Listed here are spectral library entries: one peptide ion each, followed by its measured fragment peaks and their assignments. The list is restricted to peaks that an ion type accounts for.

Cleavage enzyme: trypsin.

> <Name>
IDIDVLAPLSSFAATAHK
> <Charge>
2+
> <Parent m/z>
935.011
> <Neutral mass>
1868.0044
  110.0702=6 "immonium H"
  120.0807=7 "immonium F"
  185.1281=5 "int. LA"
  201.1211=6 "a2"
  209.1030=1 "int. AH"
  229.1166=14 "b2"
  266.1606=2 "y2-H2O"
  298.1746=3 "int. PLS"
  328.1872=14 "int. IDV"
  342.2019=6 "b3"
  344.1453=11 "int. DID"
  355.2080=2 "y3"
  399.2242=7 "int. DVLA"
  439.2212=2 "b4-H2O"
  443.2144=23 "int. DIDV"
  457.2297=19 "b4"
  528.3016=7 "a5"
  532.2789=1 "int. PLSSF"
  556.2983=19 "b5"
  598.3337=5 "y6"
  603.3148=2 "int. PLSSFA"
  669.3736=5 "b6"
  740.4108=2 "b7"
  745.3926=4 "y7"
  832.4304=5 "y8"
  919.4637=8 "y9"
  1032.5458=4 "y10"
  1111.5944=8 "y11-H2O"
  1129.5997=100 "y11"
  1182.6250=4 "y12-H2O"
  1200.6390=46 "y12"
  1313.7200=27 "y13"
  1412.7906=3 "y14"
Certainty: near certain, 99%